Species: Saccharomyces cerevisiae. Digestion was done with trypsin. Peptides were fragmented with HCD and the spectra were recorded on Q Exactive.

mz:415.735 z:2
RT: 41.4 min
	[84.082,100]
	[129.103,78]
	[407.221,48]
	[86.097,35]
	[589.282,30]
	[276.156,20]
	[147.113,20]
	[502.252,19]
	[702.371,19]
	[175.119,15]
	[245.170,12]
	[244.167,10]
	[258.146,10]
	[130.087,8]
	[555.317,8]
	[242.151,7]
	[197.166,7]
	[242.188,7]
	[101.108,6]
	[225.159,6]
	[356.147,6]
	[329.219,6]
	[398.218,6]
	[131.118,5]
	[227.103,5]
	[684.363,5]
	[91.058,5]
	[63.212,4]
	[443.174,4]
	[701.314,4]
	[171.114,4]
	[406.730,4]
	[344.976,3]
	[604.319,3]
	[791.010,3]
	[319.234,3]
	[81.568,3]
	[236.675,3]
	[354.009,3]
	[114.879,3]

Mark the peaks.
m/z 84.082: imm. K-17
m/z 129.103: y1-18
m/z 407.221: parent-17^2+
m/z 86.097: imm. L/I
m/z 589.282: y5
m/z 276.156: y2
m/z 147.113: y1
m/z 502.252: y4
m/z 702.371: y6
m/z 258.146: y2-18
m/z 130.087: y1-17
m/z 555.317: b5
m/z 242.188: b2
m/z 101.108: a1
m/z 225.159: b2-17
m/z 356.147: internal-PEE
m/z 329.219: b3
m/z 227.103: internal-PE
m/z 684.363: b6
m/z 406.730: parent-18^2+

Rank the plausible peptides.
KLSPEEK (firm, 99%)

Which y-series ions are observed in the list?
y1, y2, y4, y5 and y6.

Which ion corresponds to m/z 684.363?
m/z 684.363 is due to b6, that is, the first 6 residues (KLSPEE), charge 1+.

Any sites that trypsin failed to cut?
1, C-terminal to K1.